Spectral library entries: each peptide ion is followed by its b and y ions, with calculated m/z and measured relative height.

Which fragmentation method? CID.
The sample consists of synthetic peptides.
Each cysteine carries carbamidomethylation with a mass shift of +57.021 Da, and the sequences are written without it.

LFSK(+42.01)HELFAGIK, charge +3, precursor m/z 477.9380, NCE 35
261.160 8 b2
317.218 1 y3
388.255 2 y4
392.703 2 b6 2+
449.245 2 b7 2+
457.758 4 y8 2+
535.324 4 y5
542.811 3 y9 2+
586.809 100 b10 2+
648.408 2 y6
655.356 1 b5
659.861 33 y11 2+
777.451 1 y7
914.509 1 y8

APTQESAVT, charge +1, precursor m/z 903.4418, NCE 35
527.246 7 b5
614.278 9 b6
634.304 2 y6
685.315 23 b7
784.384 100 b8
832.405 3 y8

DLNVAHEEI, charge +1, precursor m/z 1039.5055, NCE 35
442.230 3 b4
513.267 7 b5
527.246 36 y4
598.283 21 y5
650.326 42 b6
697.352 9 y6
779.368 95 b7
811.394 12 y7
908.411 100 b8
924.479 21 y8

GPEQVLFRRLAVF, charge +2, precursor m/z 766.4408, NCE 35
265.155 2 y2
284.124 5 b3
412.183 5 b4
464.256 2 b8 2+
511.251 7 b5
542.307 23 b9 2+
560.853 7 y9 2+
598.849 7 b10 2+
605.377 23 y5
624.335 3 b6
624.882 95 y10 2+
634.367 33 b11 2+
683.901 23 b12 2+
689.404 7 y11 2+
737.930 100 y12 2+
908.547 3 y7
927.505 8 b8
1021.631 5 y8
1120.699 2 y9

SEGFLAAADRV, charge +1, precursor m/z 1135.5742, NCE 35
460.251 2 y4
531.289 3 y5
602.326 3 y6
605.293 2 b6
676.330 2 b7
715.410 1 y7
747.367 1 b8
862.394 4 b9
919.500 100 y9
1018.495 24 b10
1048.542 1 y10

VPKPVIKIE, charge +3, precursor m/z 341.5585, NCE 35
251.665 1 y4 2+
261.145 2 y2
325.223 1 b3
349.726 1 y6 2+
389.239 3 y3
413.773 4 y7 2+
438.307 3 b8 2+
462.300 100 y8 2+
502.324 4 y4
698.445 13 y6

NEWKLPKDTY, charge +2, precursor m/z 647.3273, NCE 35
182.081 2 y1
244.093 2 b2
283.129 3 y2
430.172 11 b3
506.267 1 b8 2+
526.251 19 y4
556.790 100 b9 2+
558.267 2 b4
590.306 1 y9 2+
623.304 22 y5
671.351 10 b5
736.388 12 y6
864.483 9 y7
896.499 1 b7
1011.526 5 b8
1050.562 8 y8
1112.573 32 b9

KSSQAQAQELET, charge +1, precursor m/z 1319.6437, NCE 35
502.262 4 b5
630.321 9 b6
690.330 1 y6
701.358 14 b7
818.389 2 y7
829.416 15 b8
889.426 2 y8
958.459 29 b9
1017.485 2 y9
1071.543 49 b10
1104.517 2 y10
1191.549 2 y11
1200.585 100 b11

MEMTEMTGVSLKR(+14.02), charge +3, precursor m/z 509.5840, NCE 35
189.135 1 y1
215.660 1 y3 2+
261.090 19 b2
308.711 1 y5 2+
387.745 2 y7 2+
392.131 4 b3
430.314 1 y3
453.265 7 y8 2+
517.346 5 y4
568.311 40 y10 2+
616.414 1 y5
622.221 1 b5
633.831 100 y11 2+
673.436 1 y6
698.352 60 y12 2+
774.483 2 y7

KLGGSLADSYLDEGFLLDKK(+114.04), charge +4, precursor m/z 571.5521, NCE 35
242.186 3 b2
244.153 4 y5 3+
261.156 5 y1
278.676 3 b6 2+
299.208 1 b3
309.184 4 y4 2+
312.183 2 y7 3+
314.195 10 b7 2+
355.198 1 y8 3+
356.229 2 b4
365.727 6 y5 2+
371.708 9 b8 2+
389.251 4 y2
393.540 4 y9 3+
415.224 11 b9 2+
431.235 14 y10 3+
439.261 4 y6 2+
443.261 7 b5
467.771 9 y7 2+
485.589 8 y11 3+
496.756 16 b10 2+
504.278 17 y3
514.600 20 y12 3+
532.293 9 y8 2+
553.298 88 b11 2+
556.345 89 b6
589.806 38 y9 2+
610.812 4 b12 2+
614.316 2 y15 3+
617.362 20 y4
627.382 13 b7
643.326 6 y16 3+
646.348 100 y10 2+
662.334 4 y17 3+
675.333 11 b13 2+
681.341 4 y18 3+
703.844 3 b14 2+
719.035 10 y19 3+
727.880 17 y11 2+
730.446 6 y5
742.409 9 b8
771.396 22 y12 2+
777.378 3 b15 2+
828.909 19 y13 2+
829.441 36 b9
833.920 3 b16 2+
864.428 12 y14 2+
992.505 3 b10

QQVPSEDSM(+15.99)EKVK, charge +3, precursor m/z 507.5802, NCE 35
369.197 11 y6 2+
374.276 2 y3
426.710 7 y7 2+
491.232 4 y8 2+
503.319 2 y4
534.747 5 y9 2+
583.274 100 y10 2+
632.808 25 y11 2+
687.814 4 b12 2+

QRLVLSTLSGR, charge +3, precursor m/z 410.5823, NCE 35
232.140 22 y2
267.156 22 y5 2+
305.705 22 b5 2+
310.672 33 y6 2+
319.172 100 y3
349.221 33 b6 2+
432.257 56 y4
456.287 78 b8 2+
497.319 22 b4
499.803 33 b9 2+
533.304 22 y5
610.404 22 b5
620.336 22 y6

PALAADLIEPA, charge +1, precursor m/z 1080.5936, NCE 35
353.218 1 b4
424.255 2 b5
539.282 9 b6
652.366 16 b7
765.451 27 b8
894.493 100 b9
991.546 3 b10